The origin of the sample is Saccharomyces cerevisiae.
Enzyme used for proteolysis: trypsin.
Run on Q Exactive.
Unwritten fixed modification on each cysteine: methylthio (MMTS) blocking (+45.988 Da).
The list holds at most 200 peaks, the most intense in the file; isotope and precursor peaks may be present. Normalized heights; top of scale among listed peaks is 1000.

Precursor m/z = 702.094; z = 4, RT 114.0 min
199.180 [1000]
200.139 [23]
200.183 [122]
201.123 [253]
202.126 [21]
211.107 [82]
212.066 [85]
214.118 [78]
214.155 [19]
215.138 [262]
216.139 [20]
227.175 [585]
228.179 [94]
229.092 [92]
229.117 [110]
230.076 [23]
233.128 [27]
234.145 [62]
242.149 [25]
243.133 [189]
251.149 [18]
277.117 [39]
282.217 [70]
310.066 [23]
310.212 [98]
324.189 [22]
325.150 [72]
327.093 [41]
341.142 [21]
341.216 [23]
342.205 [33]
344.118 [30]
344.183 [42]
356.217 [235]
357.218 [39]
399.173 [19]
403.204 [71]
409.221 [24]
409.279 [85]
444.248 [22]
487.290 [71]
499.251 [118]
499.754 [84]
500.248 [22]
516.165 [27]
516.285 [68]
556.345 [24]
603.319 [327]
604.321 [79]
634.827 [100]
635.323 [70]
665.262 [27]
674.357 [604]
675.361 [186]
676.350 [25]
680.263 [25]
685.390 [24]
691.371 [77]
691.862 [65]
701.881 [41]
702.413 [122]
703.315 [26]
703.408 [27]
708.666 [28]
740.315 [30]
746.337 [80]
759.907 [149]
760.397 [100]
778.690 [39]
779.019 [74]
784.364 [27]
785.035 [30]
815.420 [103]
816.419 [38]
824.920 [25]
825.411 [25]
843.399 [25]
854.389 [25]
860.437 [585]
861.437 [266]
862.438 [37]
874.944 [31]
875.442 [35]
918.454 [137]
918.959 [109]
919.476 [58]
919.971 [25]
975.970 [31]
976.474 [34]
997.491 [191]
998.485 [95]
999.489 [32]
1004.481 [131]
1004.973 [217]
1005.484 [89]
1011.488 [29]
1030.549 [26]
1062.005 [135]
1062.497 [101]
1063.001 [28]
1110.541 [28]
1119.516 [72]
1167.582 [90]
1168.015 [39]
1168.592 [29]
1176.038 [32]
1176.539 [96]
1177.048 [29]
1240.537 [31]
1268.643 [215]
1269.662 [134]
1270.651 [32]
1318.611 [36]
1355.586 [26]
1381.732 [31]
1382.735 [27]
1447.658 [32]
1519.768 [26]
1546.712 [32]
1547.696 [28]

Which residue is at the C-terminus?
R (arginine).

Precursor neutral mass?
The value is 2804.347 Da, the product of (m/z − 1.00728) and 4.

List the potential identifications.
LLEVNNDGDSTEHITGLHWASINNR 99%

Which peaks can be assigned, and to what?
403.204 [y(3)]; 516.285 [y(4)]; 603.319 [y(5)]; 674.357 [y(6)]; 860.437 [y(7)]; 997.491 [y(8)]; 499.251 [y(8)²⁺]; 1268.643 [y(11)]; 634.827 [y(11)²⁺]; 1381.732 [y(12)]; 691.371 [y(12)²⁺]; 759.907 [y(13)²⁺]; 874.944 [y(15)²⁺]; 918.454 [y(16)²⁺]; 975.970 [y(17)²⁺]; 1004.481 [y(18)²⁺]; 1062.005 [y(19)²⁺]; 1176.038 [y(21)²⁺]; 784.364 [y(21)³⁺]; 227.175 [b(2)]; 356.217 [b(3)]; 843.399 [y(7)-NH3]; 815.420 [y(14)-H2O²⁺]; 199.180 [a(2)]; 201.123 [int. SI]; 211.107 [int. EV-H2O]; 214.118 [int. VN]; 215.138 [int. IT]; 229.092 [int. NN]; 229.117 [int. EV]; 230.076 [int. ND]; 243.133 [int. LE]; 251.149 [int. HI]; 344.118 [int. NND]; 409.221 [int. HITG]; 200.183 [a(2)+i]; 202.126 [int. SI+i]; 216.139 [int. IT+i]; 228.179 [b(2)+i]; 357.218 [b(3)+i]; 499.754 [y(8)²⁺+i]; 604.321 [y(5)+i]; 635.323 [y(11)²⁺+i]; 675.361 [y(6)+i]; 861.437 [y(7)+i]; 862.438 [y(7)+2i]; 875.442 [y(15)²⁺+i]; 918.959 [y(16)²⁺+i]; 976.474 [y(17)²⁺+i]; 998.485 [y(8)+i]; 999.489 [y(8)+2i]; 1382.735 [y(12)+i]